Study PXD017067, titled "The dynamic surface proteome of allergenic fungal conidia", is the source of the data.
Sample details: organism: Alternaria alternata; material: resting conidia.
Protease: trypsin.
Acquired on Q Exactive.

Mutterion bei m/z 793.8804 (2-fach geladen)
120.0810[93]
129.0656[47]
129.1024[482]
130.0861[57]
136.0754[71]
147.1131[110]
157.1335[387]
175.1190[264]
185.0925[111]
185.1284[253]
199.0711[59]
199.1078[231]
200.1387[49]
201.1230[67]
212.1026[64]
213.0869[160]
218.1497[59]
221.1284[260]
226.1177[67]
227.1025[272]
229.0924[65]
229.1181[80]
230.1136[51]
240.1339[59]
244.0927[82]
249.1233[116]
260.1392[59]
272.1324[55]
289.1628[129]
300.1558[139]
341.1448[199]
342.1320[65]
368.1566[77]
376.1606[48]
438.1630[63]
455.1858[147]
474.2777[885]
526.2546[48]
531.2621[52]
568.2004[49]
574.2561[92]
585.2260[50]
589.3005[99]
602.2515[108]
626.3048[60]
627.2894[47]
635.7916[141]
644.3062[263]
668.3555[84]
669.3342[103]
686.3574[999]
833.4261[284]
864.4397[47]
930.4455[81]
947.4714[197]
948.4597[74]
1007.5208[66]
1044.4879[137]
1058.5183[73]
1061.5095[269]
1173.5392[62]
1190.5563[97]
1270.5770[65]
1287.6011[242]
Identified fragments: 120.08 (imm(F)) | 157.13 (a2) | 175.12 (y1) | 185.09 (DP-CO internal) | 185.13 (b2) | 199.11 (PE-CO internal) | 201.12 (LD-CO internal) | 213.09 (DP internal) | 227.10 (PE internal) | 229.09 (NN internal) | 229.12 (LD internal) | 244.09 (EN internal) | 272.13 (y2-NH3) | 289.16 (y2) | 300.16 (b3) | 341.14 (PEN internal) | 342.13 (DPE internal) | 376.16 (NNF internal) | 455.19 (PENN internal) | 474.28 (y4) | 526.25 (b5) | 531.26 (y9++) | 589.30 (y5) | 635.79 (y11-NH3++) | 644.31 (y11++) | 668.36 (y6-H2O) | 669.33 (y6-NH3) | 686.36 (y6) | 833.43 (y7) | 930.45 (y8-NH3) | 947.47 (y8) | 1044.49 (y9-NH3) | 1061.51 (y9) | 1173.54 (y10-NH3) | 1190.56 (y10) | 1270.58 (y11-NH3) | 1287.60 (y11)
Rank 1: ALDPENNFPDGKNR
Estimated probability: 99%
Monoisotopic mass: 1585.7485 Da; Matched intensity: 74%; Cleavages seen: 11 of 13; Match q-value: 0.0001; Measured neutral mass: 1585.746 Da; Residues whose order the peaks leave open: A1-L2, G11-K12